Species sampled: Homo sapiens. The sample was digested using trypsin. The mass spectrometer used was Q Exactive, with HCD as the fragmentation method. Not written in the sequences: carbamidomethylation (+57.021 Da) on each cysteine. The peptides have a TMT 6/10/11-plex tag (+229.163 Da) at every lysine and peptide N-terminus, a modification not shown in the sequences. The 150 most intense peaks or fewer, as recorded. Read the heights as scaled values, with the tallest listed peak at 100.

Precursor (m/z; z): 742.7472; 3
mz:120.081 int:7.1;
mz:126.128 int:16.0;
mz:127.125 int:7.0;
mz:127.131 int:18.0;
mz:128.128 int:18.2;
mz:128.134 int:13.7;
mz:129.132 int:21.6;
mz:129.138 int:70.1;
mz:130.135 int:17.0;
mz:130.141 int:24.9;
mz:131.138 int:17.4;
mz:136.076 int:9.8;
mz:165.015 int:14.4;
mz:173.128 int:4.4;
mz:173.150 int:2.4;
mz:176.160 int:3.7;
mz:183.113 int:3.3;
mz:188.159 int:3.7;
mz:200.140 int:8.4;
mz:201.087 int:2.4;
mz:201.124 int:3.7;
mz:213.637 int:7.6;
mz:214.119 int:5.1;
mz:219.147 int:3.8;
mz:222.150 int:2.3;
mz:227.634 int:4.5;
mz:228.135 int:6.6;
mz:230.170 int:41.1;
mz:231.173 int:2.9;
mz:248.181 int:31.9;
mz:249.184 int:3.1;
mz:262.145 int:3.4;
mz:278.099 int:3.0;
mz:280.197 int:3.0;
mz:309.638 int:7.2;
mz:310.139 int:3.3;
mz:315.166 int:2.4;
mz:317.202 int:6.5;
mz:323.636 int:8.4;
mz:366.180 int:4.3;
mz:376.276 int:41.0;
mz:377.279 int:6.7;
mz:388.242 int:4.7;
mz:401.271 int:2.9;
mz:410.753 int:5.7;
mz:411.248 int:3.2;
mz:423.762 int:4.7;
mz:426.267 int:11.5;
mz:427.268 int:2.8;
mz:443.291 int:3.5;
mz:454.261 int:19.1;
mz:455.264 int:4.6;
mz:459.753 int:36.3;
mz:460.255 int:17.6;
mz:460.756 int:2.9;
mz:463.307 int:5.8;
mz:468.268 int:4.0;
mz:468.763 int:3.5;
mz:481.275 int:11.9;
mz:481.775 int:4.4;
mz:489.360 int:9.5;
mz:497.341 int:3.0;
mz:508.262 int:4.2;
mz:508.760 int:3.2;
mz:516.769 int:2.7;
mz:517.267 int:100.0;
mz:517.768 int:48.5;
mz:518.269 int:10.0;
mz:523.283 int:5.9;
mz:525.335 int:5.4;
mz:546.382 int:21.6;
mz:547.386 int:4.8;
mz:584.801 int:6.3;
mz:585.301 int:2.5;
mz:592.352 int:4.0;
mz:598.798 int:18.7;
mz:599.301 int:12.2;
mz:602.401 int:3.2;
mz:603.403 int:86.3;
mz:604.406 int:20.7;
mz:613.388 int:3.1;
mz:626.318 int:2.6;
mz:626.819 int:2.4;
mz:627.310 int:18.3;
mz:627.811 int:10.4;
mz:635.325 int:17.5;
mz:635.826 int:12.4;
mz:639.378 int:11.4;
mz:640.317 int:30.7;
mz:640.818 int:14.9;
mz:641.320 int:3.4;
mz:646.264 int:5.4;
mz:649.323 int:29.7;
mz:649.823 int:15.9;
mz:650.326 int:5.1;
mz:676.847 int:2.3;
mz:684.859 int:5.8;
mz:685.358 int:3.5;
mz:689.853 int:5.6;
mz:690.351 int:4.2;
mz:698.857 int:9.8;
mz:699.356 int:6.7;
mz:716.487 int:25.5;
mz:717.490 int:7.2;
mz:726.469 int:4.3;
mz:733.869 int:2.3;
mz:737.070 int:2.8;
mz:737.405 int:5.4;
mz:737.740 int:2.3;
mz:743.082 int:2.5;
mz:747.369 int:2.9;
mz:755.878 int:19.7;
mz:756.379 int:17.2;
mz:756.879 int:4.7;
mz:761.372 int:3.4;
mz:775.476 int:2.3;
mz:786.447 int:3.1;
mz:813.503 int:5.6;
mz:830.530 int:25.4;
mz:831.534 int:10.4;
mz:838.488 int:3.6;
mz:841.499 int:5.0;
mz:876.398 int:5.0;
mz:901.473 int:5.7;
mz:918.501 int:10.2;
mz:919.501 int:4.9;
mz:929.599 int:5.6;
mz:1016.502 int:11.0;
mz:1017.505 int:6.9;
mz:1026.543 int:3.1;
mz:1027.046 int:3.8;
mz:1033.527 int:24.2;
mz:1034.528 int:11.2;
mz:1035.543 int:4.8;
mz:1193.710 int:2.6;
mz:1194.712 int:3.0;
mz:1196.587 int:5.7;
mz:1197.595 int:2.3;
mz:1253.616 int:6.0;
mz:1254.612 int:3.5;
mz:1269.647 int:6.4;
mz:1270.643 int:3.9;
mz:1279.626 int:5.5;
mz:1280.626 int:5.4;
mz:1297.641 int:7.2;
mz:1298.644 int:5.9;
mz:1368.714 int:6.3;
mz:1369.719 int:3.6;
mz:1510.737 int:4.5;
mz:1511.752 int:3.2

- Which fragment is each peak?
  Imm-F at 120.081 | tag reporter at 126.128 | tag reporter at 127.125 | tag reporter at 127.131 | tag reporter at 128.128 | tag reporter at 128.134 | tag reporter at 129.132 | tag reporter at 129.138 | tag reporter at 130.135 | tag reporter at 130.141 | tag reporter at 131.138 | Imm-Y at 136.076 | internal TV-CO at 173.128 | internal TV-H2O at 183.113 | internal NL-CO at 200.140 | internal TV at 201.124 | b2-NH3^2+ at 213.637 | internal VN at 214.119 | b2^2+ at 222.150 | internal NL at 228.135 | cleaved tag at 230.170 | cleaved tag 13C at 231.173 | internal TVN at 315.166 | y1 at 376.276 | y1 13C at 377.279 | b2-NH3 at 426.267 | b2-NH3 13C at 427.268 | b2 at 443.291 | b6^2+ at 459.753 | b6^2+ 13C at 460.255 | b6^2+ 13C2 at 460.756 | y2 at 489.360 | b7-H2O^2+ at 508.262 | b7-H2O^2+ 13C at 508.760 | b7^2+ at 517.267 | b7^2+ 13C at 517.768 | b7^2+ 13C2 at 518.269 | b3-NH3 at 525.335 | y3 at 546.382 | y3 13C at 547.386 | b8^2+ at 598.798 | b8^2+ 13C at 599.301 | y4 at 603.403 | y4 13C at 604.406 | b4-NH3 at 639.378 | b9-H2O^2+ at 640.317 | b9-H2O^2+ 13C at 640.818 | b9-H2O^2+ 13C2 at 641.320 | b9^2+ at 649.323 | b9^2+ 13C at 649.823 | b9^2+ 13C2 at 650.326 | b10-H2O^2+ at 689.853 | b10-H2O^2+ 13C at 690.351 | b10^2+ at 698.857 | b10^2+ 13C at 699.356 | y5 at 716.487 | y5 13C at 717.490 | p-NH3^3+ at 737.070 | p-NH3^3+ 13C at 737.405 | p-NH3^3+ 13C2 at 737.740 | b11-NH3^2+ at 747.369 | b11^2+ at 755.878 | b11^2+ 13C at 756.379 | b11^2+ 13C2 at 756.879 | b5-NH3 at 786.447 | y6-NH3 at 813.503 | y6 at 830.530 | y6 13C at 831.534 | b6-NH3 at 901.473 | b6 at 918.501 | b6 13C at 919.501 | y7 at 929.599 | b7-NH3 at 1016.502 | b7-NH3 13C at 1017.505 | b7 at 1033.527 | b7 13C at 1034.528 | y9 at 1193.710 | y9 13C at 1194.712 | b8 at 1196.587 | b8 13C at 1197.595 | a9 at 1269.647 | a9 13C at 1270.643 | b9-H2O at 1279.626 | b9-H2O 13C at 1280.626 | b9 at 1297.641 | b9 13C at 1298.644 | b11 at 1510.737 | b11 13C at 1511.752

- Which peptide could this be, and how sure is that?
  GRVNFDDYTVNLGGLK
ID confidence: firm

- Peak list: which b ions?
  b2, b6, b7, b8, b9, b10 and b11.

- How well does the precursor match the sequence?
  The expected m/z is 742.7476, making the error -0.6 ppm.

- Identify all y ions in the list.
  y1, y2, y3, y4, y5, y6, y7 and y9.

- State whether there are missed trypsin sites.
  The number of missed sites is 1: after R2.